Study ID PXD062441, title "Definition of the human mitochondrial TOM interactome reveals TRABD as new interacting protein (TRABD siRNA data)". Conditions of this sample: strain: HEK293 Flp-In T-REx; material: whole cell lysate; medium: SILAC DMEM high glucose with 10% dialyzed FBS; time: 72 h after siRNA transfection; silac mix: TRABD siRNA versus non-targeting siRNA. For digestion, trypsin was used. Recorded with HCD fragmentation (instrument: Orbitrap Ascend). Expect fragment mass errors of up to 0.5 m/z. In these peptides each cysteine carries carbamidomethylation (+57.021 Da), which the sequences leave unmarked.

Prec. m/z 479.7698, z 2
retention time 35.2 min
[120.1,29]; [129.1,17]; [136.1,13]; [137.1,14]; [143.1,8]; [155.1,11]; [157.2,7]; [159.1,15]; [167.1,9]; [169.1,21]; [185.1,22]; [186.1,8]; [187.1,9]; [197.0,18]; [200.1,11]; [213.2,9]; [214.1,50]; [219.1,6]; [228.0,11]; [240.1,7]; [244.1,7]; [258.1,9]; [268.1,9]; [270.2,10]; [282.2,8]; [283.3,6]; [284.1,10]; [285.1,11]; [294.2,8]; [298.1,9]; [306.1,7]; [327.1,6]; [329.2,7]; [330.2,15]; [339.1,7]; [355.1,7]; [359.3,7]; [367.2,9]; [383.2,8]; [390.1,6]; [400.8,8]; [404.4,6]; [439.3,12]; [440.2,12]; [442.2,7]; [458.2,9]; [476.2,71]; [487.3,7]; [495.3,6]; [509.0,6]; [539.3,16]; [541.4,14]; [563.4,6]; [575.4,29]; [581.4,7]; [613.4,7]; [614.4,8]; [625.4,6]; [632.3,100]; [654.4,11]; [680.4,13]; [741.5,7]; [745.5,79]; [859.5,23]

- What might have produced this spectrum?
  VNLGVGAYR[+10.0083] (almost certain, 99%)

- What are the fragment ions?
  632.3 y6+, 745.5 y7+, 476.2 y4+, 214.1 b2+, 575.4 y5+, 859.5 y8+, 185.1 y1+, 197.0 b2-NH3+, 330.2 y2-H2O+, 136.1 immonium Y, 167.1 y1-H2O+, 367.2 b4-NH3+, 327.1 b3+

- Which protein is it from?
  Aspartate aminotransferase, cytoplasmic (GOT1, P17174), residues 34 to 42.

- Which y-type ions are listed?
  y1, y4, y5, y6, y7 and y8.